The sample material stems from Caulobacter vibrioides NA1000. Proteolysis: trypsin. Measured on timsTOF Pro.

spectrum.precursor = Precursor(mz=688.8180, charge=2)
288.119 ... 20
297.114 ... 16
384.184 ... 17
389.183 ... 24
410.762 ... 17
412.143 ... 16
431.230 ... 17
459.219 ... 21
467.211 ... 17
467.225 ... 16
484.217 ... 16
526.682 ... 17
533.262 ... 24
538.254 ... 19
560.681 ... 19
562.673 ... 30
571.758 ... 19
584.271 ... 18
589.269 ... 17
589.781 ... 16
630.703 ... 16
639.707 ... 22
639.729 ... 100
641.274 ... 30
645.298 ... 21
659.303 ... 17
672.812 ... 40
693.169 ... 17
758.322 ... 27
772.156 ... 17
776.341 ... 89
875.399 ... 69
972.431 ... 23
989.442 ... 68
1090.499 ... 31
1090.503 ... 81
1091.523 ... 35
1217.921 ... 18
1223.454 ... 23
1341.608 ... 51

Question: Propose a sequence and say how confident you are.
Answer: AAGSTNVQDEEQK
Match probability: 99%
Runners-up: nothing close

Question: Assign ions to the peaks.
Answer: b6-H2O 484.217 | y4 533.262 | b7-NH3 584.271 | y10++ 589.269 | y6-H2O 758.322 | y6 776.341 | y7 875.399 | y8-NH3 972.431 | y8 989.442 | y9 1090.499

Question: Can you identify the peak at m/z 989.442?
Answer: The peak at m/z 989.442 belongs to y8, i.e. the last 8 residues (NVQDEEQK), charge 1+.

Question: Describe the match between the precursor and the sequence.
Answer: -0.1 ppm, based on a calculated m/z of 688.8181.

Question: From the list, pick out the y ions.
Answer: y4, y6, y7, y8, y9 and y10.